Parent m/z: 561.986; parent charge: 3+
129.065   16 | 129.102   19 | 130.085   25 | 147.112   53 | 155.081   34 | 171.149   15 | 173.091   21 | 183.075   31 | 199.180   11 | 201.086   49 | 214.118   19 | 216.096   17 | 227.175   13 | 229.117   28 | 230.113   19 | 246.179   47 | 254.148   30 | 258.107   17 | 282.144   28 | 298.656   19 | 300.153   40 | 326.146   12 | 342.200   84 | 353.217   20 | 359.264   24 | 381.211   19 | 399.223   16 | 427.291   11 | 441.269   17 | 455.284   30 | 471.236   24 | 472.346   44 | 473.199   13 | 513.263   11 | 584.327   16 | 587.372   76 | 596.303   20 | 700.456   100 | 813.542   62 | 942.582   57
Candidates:
1. EAVVNTQELLDLLVK, probability 99%
Chemical formula: C75H130N18O25
Backbone bonds with an ion: 12 of 14
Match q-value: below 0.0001
Protein's organism: Homo sapiens
Observed mass: 1682.936 Da
Order not fixed by the main ion series: E1-A2, T6-Q7
Marked peaks:
  147.112 y_1
  246.179 y_2
  359.264 y_3
  472.346 y_4
  587.372 y_5
  700.456 y_6
  813.542 y_7
  942.582 y_8
  201.086 b_2
  300.153 b_3
  399.223 b_4
  513.263 b_5
  129.102 y_1-H2O
  130.085 y_1-NH3
  183.075 b_2-H2O
  282.144 b_3-H2O
  381.211 b_4-H2O
  596.303 b_6-H2O
  173.091 a_2
  199.180 int(LL-CO)
  214.118 int(VN)
  216.096 int(NT)
  227.175 int(LL)
  229.117 int(LD)
  230.113 int(TQ)
  258.107 int(QE)
  342.200 int(LLD)
  441.269 int(DLLV)
  455.284 int(LLDL)
  473.199 int(NTQE)

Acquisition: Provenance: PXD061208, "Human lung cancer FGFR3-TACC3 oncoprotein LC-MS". The analysed material came from Homo sapiens. Experimental condition: strain: A549; material: cell lysate immunoprecipitate; extract: anti-FLAG immunoprecipitation. Digestion enzyme: trypsin. How were the spectra acquired? On Orbitrap Exploris 480, using HCD.